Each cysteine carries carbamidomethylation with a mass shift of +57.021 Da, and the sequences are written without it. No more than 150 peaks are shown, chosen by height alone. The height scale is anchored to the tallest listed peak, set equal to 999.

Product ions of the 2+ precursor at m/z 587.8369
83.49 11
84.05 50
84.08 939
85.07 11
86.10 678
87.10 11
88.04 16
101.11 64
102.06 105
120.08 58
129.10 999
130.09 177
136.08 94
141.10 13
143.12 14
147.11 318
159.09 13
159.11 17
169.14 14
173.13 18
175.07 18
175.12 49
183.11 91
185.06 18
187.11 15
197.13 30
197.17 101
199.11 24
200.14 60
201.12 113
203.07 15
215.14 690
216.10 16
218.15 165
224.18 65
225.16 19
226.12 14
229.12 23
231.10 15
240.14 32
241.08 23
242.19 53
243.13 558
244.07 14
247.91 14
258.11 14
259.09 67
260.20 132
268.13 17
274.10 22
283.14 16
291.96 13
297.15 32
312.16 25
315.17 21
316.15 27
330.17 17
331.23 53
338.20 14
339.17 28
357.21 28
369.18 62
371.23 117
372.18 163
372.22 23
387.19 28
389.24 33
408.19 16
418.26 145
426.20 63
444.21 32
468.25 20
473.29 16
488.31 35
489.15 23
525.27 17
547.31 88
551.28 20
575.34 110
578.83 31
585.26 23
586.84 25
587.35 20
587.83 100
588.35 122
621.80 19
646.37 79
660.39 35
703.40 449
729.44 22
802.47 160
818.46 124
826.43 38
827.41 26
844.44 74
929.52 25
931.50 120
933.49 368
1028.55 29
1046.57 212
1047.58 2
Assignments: 147.11 y1 +K, 260.20 y2 +L, 331.23 y3 +A, 418.26 y4 +S, 547.31 y5 +E, 660.39 y6 +I, 818.46 y8 +TG, 933.49 y9 +D, 1046.57 y10 +I, 242.19 b2 +KI, 357.21 b3 +D, 844.44 b8, 1028.55 b10 +AL, 129.10 y1-H2O, 130.09 y1-NH3, 224.18 b2-H2O, 225.16 b2-NH3, 826.43 b8-H2O, 827.41 b8-NH3, 101.11 a1, 578.83 parent-H2O++, 587.83 parent++, 274.10 internal DTG, 312.16 internal IDT-H2O, 330.17 internal IDT, 387.19 internal IDTG, 84.05 imm. E-H2O, 84.08 imm. K-NH3, 86.10 imm. L/I, 88.04 imm. D, 102.06 imm. E, 87.10 imm. L/I 13C, 1047.58 y10 13C
Best hit: KIDTGIESALK
Certainty: 0.45
Could also be: KIDTGIEASLK, probability 0.30

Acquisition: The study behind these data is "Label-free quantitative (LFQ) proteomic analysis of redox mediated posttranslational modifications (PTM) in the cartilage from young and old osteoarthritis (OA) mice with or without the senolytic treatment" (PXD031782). Sample from Mus musculus. The sample: strain: C57BL/6; material: knee joint cartilage; health: osteoarthritis (anterior cruciate ligament transection). Peptides were generated by digestion with trypsin. Source instrument: Q Exactive HF.